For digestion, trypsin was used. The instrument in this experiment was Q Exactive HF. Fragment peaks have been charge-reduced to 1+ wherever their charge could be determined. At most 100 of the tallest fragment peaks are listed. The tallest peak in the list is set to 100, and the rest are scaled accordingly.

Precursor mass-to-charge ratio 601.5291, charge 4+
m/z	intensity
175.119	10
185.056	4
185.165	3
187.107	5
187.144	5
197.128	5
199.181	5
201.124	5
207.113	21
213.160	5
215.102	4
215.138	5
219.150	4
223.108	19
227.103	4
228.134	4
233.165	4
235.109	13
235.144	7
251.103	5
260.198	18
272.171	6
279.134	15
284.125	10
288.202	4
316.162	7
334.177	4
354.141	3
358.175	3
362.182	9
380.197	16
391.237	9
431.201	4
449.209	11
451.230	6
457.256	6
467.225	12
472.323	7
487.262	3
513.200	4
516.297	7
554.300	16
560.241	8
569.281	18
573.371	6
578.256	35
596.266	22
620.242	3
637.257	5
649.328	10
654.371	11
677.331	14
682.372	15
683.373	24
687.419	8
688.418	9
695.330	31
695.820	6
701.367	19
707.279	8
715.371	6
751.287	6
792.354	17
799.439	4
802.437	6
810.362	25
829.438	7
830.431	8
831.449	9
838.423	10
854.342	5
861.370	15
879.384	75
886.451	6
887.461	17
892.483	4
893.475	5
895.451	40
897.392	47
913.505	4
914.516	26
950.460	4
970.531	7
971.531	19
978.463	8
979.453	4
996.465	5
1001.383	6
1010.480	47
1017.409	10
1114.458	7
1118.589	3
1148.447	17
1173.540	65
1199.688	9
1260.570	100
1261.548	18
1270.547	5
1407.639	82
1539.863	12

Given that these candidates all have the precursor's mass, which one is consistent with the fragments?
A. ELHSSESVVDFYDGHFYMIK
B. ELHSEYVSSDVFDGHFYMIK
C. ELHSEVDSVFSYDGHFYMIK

Option C, ELHSEVDSVFSYDGHFYMIK. Matches (b and y ions) = 10 for A, 10 for B and 17 for C.

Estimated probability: 0.99
Matched peaks:
260.20  y2 +IK
391.24  y3 +M
554.30  y4 +Y
701.37  y5 +F
838.42  y6 +H
895.45  y7 +G
1010.48  y8 +D
1173.54  y9 +Y
1260.57  y10 +S
1407.64  y11 +F
380.20  b3 +ELH
467.23  b4 +S
596.27  b5 +E
695.33  b6 +V
810.36  b7 +D
897.39  b8 +S
996.47  b9 +V
695.82  y11-NH3++
362.18  b3-H2O
578.26  b5-H2O
677.33  b6-H2O
792.35  b7-H2O
879.38  b8-H2O
978.46  b9-H2O
215.14  a2
187.11  int(SV)
207.11  int(FS-CO)
215.10  int(VD)
223.11  int(SY-CO)
235.11  int(FS)
251.10  int(SY)
334.18  int(SVF)
354.14  int(HSE)
513.20  int(FSYD)